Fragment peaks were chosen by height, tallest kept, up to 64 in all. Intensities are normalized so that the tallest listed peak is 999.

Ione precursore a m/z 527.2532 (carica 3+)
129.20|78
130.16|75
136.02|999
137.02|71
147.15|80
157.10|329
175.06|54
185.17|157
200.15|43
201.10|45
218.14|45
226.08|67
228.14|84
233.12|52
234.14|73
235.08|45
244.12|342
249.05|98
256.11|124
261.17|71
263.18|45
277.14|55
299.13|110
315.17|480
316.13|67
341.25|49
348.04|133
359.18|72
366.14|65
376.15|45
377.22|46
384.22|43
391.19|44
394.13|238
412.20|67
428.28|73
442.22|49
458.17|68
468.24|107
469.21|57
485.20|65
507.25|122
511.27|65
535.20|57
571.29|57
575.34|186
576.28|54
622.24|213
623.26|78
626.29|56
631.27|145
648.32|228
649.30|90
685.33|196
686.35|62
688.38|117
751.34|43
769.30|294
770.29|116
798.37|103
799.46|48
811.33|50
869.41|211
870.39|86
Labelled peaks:
  147.15 y1
  234.14 y2
  394.13 y3
  507.25 y4
  622.24 y5
  769.30 y6
  485.20 b4
  648.32 b5
  811.33 b6
  751.34 y6-H2O
  468.24 b4-NH3
  631.27 b5-NH3
  136.02 Y immonium
  623.26 y5 isotope
  649.30 b5 isotope
  770.29 y6 isotope
Top candidate: KEINYYFDIC(+57.02)SK
Confidence in the match: 99%
Calculated monoisotopic mass: 1578.7388 Da; Observed mass: 1578.738 Da

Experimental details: Sampled organism(s): Trichodesmium erythraeum IMS101. Conditions of this sample: strain: IMS101. Proteins were digested with trypsin. The data come from Orbitrap Fusion. Fragment m/z values are accurate only to about 0.5.